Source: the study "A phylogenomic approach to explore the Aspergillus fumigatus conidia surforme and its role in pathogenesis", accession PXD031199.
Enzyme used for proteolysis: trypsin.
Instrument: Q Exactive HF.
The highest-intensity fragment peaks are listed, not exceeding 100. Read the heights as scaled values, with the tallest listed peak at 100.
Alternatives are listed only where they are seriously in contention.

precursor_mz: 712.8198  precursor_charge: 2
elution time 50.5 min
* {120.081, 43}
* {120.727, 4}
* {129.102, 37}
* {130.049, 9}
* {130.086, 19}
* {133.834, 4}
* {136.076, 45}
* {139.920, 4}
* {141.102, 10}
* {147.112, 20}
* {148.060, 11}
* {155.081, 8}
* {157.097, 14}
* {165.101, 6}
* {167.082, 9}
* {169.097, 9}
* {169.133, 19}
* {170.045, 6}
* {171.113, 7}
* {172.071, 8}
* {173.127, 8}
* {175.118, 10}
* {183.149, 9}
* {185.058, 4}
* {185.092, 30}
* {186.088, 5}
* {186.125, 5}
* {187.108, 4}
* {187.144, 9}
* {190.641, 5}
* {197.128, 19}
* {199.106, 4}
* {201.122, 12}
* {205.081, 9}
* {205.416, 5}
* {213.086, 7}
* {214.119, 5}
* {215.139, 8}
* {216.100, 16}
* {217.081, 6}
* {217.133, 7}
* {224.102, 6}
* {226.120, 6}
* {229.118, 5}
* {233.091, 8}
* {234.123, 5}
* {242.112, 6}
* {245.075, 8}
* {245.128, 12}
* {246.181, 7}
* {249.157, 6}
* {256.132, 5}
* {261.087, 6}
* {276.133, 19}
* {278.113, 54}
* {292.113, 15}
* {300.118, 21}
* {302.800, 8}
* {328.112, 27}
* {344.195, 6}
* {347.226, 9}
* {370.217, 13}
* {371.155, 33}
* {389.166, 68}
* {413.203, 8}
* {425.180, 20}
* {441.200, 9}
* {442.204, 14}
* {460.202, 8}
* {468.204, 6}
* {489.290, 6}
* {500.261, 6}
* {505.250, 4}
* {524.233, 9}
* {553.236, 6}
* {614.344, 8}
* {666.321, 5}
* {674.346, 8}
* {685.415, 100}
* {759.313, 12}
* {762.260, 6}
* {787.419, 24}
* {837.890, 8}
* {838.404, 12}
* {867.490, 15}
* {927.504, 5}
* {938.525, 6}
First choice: YNFQIPSDAPSGE - 0.99
Mods: none
Calculated monoisotopic mass: 1423.6256 Da
Mass error: -0.4 ppm
Matched intensity: 34%
Cleavages seen: 9 of 12
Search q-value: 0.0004
Neutral mass: 1423.625 Da
Order not shown by the fragments: Y1-N2, P6-D8
Marked peaks: [(120.081, "imm F"), (130.049, "y1-H2O"), (136.076, "imm Y"), (148.060, "y1"), (205.081, "y2"), (224.102, "int. PSG-H2O"), (242.112, "int. PSG"), (261.087, "b2-NH3"), (278.113, "b2"), (292.113, "y3"), (300.118, "int. PSD"), (371.155, "y4-H2O"), (389.166, "y4"), (413.203, "int. IPSD"), (425.180, "b3"), (460.202, "y5"), (468.204, "int. PSDAP"), (553.236, "b4"), (666.321, "b5"), (759.313, "y8")]